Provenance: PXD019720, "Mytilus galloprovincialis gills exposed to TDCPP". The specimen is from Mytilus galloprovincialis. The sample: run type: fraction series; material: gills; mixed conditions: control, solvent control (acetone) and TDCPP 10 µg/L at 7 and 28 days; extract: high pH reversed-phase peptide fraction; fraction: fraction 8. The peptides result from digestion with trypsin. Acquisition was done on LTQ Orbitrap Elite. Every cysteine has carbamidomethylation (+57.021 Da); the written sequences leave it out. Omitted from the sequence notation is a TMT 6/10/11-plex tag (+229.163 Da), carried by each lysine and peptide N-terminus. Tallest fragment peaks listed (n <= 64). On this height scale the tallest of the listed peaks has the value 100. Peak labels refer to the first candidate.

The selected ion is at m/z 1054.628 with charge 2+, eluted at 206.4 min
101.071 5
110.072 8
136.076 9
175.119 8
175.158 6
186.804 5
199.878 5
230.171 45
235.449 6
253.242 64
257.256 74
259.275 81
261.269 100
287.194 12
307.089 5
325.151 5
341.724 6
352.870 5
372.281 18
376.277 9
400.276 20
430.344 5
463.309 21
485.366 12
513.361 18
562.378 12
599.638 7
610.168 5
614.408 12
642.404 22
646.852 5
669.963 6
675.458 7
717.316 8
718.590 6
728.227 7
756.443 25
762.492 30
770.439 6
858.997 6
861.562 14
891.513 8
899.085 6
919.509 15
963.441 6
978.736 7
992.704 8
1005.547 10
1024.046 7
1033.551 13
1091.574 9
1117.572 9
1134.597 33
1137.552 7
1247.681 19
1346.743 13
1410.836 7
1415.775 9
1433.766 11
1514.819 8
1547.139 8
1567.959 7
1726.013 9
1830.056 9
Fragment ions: {"376.277": "y1 +K", "463.309": "y2 +S", "562.378": "y3 +V", "675.458": "y4 +L", "762.492": "y5 +S", "861.562": "y6 +V", "287.194": "b1 +G", "400.276": "b2 +L", "513.361": "b3 +L", "642.404": "b4 +E", "756.443": "b5 +N", "919.509": "b6 +Y", "1033.551": "b7 +N", "1134.597": "b8 +T", "1247.681": "b9 +I", "1346.743": "b10 +V", "1433.766": "b11 +S", "1117.572": "b8-NH3", "1415.775": "b11-H2O", "372.281": "a2", "485.366": "a3", "614.408": "a4", "891.513": "a6", "136.076": "imm. Y", "230.171": "tag ion"}
Top candidate: GLLENYNTIVSLVSK
Confidence: 90%
Modified residues: only the fixed ones; Monoisotopic mass: 2107.2295 Da; Backbone bonds with an ion: 14 of 14; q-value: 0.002; Neutral mass: 2107.241 Da; Stretches of unproven order: none